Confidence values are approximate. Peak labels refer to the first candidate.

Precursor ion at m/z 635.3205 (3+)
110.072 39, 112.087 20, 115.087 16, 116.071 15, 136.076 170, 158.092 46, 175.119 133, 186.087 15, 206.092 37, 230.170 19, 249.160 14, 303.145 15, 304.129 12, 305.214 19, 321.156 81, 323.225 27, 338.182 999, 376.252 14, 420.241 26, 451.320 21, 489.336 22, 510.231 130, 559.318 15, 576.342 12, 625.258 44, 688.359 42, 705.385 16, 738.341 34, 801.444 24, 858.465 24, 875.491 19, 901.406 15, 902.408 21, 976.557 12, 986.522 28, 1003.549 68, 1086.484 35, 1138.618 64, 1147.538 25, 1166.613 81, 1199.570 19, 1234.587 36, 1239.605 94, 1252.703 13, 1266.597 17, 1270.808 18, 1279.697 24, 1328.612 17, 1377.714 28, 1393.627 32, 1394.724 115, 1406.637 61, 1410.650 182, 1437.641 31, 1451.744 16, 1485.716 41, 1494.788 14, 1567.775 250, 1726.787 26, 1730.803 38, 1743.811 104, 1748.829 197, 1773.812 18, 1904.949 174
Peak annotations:
m/z 175.119: y_1 +R
m/z 338.182: y_2 +Y
m/z 510.231: y_4 +GD
m/z 625.258: y_5 +N[Deamidated]
m/z 738.341: y_6 +I
m/z 901.406: y_7 +Y
m/z 1086.484: y_9 +GQ
m/z 1199.570: y_10 +L
m/z 1328.612: y_11 +E
m/z 420.241: b_1 +[TMTpro]-D
m/z 576.342: b_2 +R
m/z 705.385: b_3 +E
m/z 875.491: b_5 +LG
m/z 1003.549: b_6 +Q
m/z 1166.613: b_7 +Y
m/z 1279.697: b_8 +I
m/z 1394.724: b_9 +N[Deamidated]
m/z 1451.744: b_10 +G
m/z 158.092: y_1-NH3
m/z 321.156: y_2-NH3
m/z 304.129: y_5-H2O^2+
m/z 559.318: b_2-NH3
m/z 688.359: b_3-NH3
m/z 801.444: b_4-NH3
m/z 858.465: b_5-NH3
m/z 986.522: b_6-NH3
m/z 1138.618: a_7
m/z 186.087: int(GQ)
m/z 112.087: immonium R-NH3
m/z 136.076: immonium Y
m/z 305.214: whole tag
Peptide call: [TMTpro]-DRELGQYIN[Deamidated]GDYR, 0.99
Mods: a TMTpro tag on the N-terminus and deamidation on N9
Mass error: +0.0 ppm
Intensity explained: 59%
Backbone bonds with an ion: 12 of 12
Protein: Pleckstrin homology domain-containing family A member 7 isoform X1 (PLEKHA7, A0A9F5N3U3)
Location: 732-744
Taxon: Python bivittatus
Precursor neutral mass: 1902.940 Da

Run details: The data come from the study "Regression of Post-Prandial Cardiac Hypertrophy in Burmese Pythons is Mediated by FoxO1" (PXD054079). Species sampled: Python bivittatus. Sample conditions: material: heart ventricle tissue; mixed: pooled feeding timepoints (TMT multiplex). Protease: trypsin. Mass spectrometer: Q Exactive HF-X. Fragments with a clear isotope pattern were recalculated as singly charged ions.